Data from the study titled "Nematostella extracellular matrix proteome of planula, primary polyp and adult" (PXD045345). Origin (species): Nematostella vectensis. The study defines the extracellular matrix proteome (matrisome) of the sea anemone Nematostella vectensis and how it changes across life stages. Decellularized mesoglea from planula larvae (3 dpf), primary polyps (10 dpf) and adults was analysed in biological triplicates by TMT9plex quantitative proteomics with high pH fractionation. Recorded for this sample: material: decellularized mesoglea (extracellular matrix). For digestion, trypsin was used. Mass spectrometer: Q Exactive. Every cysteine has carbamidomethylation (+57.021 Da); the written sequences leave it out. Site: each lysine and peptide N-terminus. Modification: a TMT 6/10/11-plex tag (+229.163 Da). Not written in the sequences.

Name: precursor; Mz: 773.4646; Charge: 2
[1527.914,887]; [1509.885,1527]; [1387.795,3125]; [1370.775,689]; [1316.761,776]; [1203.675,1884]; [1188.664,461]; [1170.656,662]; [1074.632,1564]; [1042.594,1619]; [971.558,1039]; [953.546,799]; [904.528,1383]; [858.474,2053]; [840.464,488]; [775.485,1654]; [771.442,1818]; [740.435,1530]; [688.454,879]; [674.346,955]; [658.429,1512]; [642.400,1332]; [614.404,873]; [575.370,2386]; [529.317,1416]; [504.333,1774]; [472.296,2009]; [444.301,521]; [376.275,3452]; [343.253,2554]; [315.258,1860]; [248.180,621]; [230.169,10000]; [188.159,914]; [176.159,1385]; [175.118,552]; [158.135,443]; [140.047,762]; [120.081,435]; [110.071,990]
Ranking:
- IEGIESIAQK | 99%
Modified residues: only the fixed ones | Formula: C63[13C]8H122N14[15N]2O21 | Monoisotopic mass: 1544.9180 Da | Error: -2.1 ppm | Intensity explained: 71% | Taxon: Nematostella vectensis | Residues whose order the peaks leave open: none
Matched peaks:
[1527.914,887] ?; [1509.885,1527] ?; [1387.795,3125] ?; [1370.775,689] ?; [1316.761,776] ?; [1203.675,1884] y9; [1188.664,461] ?; [1170.656,662] b9; [1074.632,1564] y8; [1042.594,1619] b8; [971.558,1039] b7; [953.546,799] b7-H2O; [904.528,1383] y6; [858.474,2053] b6; [840.464,488] b6-H2O; [775.485,1654] y5; [771.442,1818] b5; [740.435,1530] ?; [688.454,879] y4; [674.346,955] ?; [658.429,1512] ?; [642.400,1332] b4; [614.404,873] a4; [575.370,2386] y3; [529.317,1416] b3; [504.333,1774] y2; [472.296,2009] b2; [444.301,521] a2; [376.275,3452] y1; [343.253,2554] b1; [315.258,1860] a1; [248.180,621] ?; [230.169,10000] cleaved tag; [188.159,914] ?; [176.159,1385] ?; [175.118,552] ?; [158.135,443] ?; [140.047,762] ?; [120.081,435] ?; [110.071,990] ?